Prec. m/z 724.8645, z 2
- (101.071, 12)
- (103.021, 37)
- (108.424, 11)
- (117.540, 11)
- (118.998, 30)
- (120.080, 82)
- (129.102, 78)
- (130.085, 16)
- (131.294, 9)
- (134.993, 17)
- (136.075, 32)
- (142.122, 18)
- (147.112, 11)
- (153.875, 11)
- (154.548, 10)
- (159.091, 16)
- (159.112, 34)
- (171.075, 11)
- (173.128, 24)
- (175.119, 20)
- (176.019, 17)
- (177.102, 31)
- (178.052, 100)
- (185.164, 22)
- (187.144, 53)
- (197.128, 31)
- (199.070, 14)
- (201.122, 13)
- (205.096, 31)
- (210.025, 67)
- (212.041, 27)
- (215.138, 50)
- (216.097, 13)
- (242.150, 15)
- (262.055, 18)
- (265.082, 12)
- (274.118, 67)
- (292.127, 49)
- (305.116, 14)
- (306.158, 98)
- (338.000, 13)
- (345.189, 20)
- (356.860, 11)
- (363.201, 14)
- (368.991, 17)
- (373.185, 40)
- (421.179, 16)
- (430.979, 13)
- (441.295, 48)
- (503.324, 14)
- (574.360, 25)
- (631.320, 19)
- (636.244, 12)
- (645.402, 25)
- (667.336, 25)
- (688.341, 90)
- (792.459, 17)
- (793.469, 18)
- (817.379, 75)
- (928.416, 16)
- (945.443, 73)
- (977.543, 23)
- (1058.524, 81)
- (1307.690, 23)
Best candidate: GFSVLQEGPLDMR
Confidence: very high, 99%
Other possibilities: none
Modified residues: none
Calculated monoisotopic mass: 1447.7129 Da
Matched intensity: 41%
Cleavages seen: 9 of 12
Measured neutral mass: 1447.714 Da
What each peak is: {"immonium Q": 101.071, "immonium F": 120.080, "y1": 175.119, "a2": 177.102, "b2": 205.096, "int(LQ)": 242.150, "b3-H2O": 274.118, "b3": 292.127, "y2": 306.158, "b4-H2O": 373.185, "y5": 631.320, "y6": 688.341, "y7": 817.379, "y8-NH3": 928.416, "y8": 945.443, "y9": 1058.524}

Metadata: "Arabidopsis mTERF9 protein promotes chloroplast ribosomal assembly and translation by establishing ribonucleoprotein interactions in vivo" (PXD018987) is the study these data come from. Sample species: Arabidopsis thaliana. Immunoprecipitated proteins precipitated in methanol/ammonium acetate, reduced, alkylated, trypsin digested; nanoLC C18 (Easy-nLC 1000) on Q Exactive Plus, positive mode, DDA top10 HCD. Protein cleavage by trypsin.